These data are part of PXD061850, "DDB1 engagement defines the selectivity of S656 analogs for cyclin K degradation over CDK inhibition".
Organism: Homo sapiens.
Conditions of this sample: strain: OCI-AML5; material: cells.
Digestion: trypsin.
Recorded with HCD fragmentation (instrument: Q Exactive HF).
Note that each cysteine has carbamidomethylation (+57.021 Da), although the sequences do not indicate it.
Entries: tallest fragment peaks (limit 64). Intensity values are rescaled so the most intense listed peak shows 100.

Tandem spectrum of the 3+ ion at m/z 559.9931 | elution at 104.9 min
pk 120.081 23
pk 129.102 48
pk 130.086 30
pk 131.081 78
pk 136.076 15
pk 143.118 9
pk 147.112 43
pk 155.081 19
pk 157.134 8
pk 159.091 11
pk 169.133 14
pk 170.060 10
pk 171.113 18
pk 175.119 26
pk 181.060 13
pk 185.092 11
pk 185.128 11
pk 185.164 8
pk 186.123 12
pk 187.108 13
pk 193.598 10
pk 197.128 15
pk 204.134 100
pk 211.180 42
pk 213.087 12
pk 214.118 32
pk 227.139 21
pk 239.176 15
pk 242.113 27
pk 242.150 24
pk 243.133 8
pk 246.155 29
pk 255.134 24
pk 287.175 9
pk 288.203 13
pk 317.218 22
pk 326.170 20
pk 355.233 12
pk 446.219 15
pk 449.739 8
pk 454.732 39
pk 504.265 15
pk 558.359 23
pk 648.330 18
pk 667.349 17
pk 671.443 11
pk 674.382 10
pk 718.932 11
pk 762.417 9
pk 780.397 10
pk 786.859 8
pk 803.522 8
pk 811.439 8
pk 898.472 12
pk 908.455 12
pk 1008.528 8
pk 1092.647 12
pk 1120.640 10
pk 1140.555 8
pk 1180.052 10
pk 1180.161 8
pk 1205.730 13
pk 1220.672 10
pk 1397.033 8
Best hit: [Delta:H(2)C(2)]-SQEGRPVQVIGALIGK
Assignment confidence: 85%
Calculated mass: 1676.9574 Da
Bonds covered: 8 of 15
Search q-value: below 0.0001
Peak assignments: 129.102 (y1-18); 130.086 (y1-17); 147.112 (y1); 186.123 (y2-18); 187.108 (y2-17); 204.134 (y2); 214.118 (a2); 242.113 (b2); 242.150 (internal-IGA); 317.218 (y3); 355.233 (internal-IGAL); 446.219 (b8-17^2); 454.732 (b8^2); 504.265 (b9^2); 558.359 (y6); 671.443 (y7); 718.932 (y14^2); 780.397 (b7); 908.455 (b8)